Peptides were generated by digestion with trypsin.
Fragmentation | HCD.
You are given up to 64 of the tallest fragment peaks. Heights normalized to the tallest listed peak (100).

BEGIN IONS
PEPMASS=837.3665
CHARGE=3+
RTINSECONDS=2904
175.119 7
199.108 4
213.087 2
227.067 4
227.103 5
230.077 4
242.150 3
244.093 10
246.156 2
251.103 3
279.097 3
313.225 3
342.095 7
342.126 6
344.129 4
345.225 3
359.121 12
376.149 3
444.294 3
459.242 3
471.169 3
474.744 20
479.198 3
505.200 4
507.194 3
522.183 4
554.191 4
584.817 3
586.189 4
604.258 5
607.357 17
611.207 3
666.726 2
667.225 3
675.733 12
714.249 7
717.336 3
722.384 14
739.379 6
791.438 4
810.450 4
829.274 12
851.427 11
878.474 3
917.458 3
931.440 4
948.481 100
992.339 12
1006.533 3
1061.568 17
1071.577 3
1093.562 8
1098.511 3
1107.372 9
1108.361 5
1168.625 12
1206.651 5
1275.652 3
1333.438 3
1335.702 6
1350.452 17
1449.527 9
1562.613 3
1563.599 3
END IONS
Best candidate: MSHDDQDYDQDVIPEDYVVAR (confidence 99%)
Molecular formula: C106H156N28O41S; Monoisotopic mass: 2509.0703 Da; Cleavages seen: 17 of 20
Annotation: 175.119 is y1; 246.156 is y2; 345.225 is y3; 444.294 is y4; 607.357 is y5; 722.384 is y6; 851.427 is y7; 948.481 is y8; 474.744 is y8(2+); 1061.568 is y9; 1275.652 is y11; 471.169 is b4; 586.189 is b5; 714.249 is b6; 829.274 is b7; 992.339 is b8; 1107.372 is b9; 554.191 is b9(2+); 1350.452 is b11; 675.733 is b11(2+); 1449.527 is b12; 1562.613 is b13; 1333.438 is b11-17; 666.726 is b11-18(2+); 667.225 is b11-17(2+); 199.108 is PE-28 internal; 227.103 is PE internal; 244.093 is DQ internal; 251.103 is DY-28 internal; 279.097 is DY internal; 359.121 is DDQ internal; 522.183 is DQDY internal